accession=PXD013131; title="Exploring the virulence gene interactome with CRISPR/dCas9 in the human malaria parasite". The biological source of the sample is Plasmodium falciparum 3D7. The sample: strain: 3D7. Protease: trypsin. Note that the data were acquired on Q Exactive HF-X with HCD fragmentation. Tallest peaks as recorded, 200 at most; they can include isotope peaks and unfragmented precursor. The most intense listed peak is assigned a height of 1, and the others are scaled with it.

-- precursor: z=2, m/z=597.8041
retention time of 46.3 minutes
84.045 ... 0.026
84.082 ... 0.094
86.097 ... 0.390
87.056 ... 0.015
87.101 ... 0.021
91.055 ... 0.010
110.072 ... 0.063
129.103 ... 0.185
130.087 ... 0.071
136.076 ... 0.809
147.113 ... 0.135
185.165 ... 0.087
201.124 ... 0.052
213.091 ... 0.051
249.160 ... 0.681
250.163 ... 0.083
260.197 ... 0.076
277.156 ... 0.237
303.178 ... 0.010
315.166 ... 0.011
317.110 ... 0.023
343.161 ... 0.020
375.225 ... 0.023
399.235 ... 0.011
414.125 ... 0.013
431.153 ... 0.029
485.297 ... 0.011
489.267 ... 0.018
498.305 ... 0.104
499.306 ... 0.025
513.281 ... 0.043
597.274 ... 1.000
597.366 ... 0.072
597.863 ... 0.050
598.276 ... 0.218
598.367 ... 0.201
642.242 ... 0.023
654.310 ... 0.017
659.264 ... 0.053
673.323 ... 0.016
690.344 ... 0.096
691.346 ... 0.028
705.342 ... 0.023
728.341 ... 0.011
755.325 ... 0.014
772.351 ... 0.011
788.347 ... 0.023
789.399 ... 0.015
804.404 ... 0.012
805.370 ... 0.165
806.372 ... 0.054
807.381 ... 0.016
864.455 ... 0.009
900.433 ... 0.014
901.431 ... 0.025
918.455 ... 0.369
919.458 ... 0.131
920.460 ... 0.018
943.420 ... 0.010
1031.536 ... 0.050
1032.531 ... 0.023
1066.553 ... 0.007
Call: YLLDNSNDIK
Assignment confidence: very strong, 99%
Chemical formula: C52H83N13O19
Monoisotopic mass: 1193.5928 Da
Share of listed intensity explained: 63%
Backbone bonds with an ion: 8 of 9
Source protein: High molecular weight rhoptry protein 2 (RhopH2, C0H571)
Protein positions: 159-168
Measured neutral mass: 1193.594 Da
Fragment annotation: 84.082: imm. K-17, 86.097: imm. L/I, 87.056: imm. N, 87.101: imm. L/I isotope, 129.103: y1-18, 130.087: y1-17, 136.076: imm. Y, 147.113: y1, 249.160: a2, 250.163: a2 isotope, 260.197: y2, 277.156: b2, 317.110: DNS internal, 343.161: LDN internal, 375.225: y3, 431.153: DNSN internal, 489.267: y4, 673.323: y6-17, 690.344: y6, 691.346: y6 isotope, 788.347: y7-17, 805.370: y7, 806.372: y7 isotope, 807.381: y7 2nd isotope, 901.431: y8-17, 918.455: y8, 919.458: y8 isotope, 920.460: y8 2nd isotope, 1031.536: y9, 1032.531: y9 isotope